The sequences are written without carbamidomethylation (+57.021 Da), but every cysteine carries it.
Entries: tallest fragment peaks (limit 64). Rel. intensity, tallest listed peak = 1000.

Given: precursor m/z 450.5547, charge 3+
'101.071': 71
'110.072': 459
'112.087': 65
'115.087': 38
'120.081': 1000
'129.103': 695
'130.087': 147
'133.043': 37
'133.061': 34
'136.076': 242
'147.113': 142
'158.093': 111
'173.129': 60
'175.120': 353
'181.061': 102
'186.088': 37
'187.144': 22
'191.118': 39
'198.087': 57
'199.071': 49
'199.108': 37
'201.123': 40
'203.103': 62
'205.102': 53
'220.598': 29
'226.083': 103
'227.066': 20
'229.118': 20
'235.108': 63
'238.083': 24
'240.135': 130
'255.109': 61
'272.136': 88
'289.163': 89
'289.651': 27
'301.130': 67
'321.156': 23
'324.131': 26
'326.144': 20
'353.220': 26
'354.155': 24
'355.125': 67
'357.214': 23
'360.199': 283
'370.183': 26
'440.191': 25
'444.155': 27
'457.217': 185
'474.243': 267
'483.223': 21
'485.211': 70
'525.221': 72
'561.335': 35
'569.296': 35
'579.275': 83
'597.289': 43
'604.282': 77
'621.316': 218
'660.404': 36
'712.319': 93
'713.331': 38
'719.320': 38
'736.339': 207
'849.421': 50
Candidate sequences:
1. QDEKIDFNANR (confident)
Mods: none
Elemental formula: C56H88N18O21
Mass error: +3.8 ppm
Matched intensity: 52%
Order not shown by the fragments: Q1-K4
Fragment matches: 175.12 -> y1 +R, 289.16 -> y2 +N, 360.20 -> y3 +A, 474.24 -> y4 +N, 621.32 -> y5 +F, 736.34 -> y6 +D, 849.42 -> y7 +I, 158.09 -> y1-NH3, 272.14 -> y2-NH3, 457.22 -> y4-NH3, 604.28 -> y5-NH3, 226.08 -> b2-H2O, 227.07 -> b2-NH3, 355.13 -> b3-H2O, 483.22 -> b4-H2O, 597.29 -> b5-NH3, 712.32 -> b6-NH3, 101.07 -> a1, 186.09 -> int. NA, 201.12 -> int. ID-CO, 229.12 -> int. ID, 357.21 -> int. KID, 112.09 -> imm R-NH3, 120.08 -> imm F

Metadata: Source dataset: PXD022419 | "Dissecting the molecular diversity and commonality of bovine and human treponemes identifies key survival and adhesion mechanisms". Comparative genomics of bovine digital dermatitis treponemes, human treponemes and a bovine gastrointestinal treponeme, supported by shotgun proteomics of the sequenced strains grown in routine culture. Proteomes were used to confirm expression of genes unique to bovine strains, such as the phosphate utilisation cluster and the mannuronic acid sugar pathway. Experimental condition: material: cell pellet. Digestion was done with trypsin. Data acquired on Q Exactive.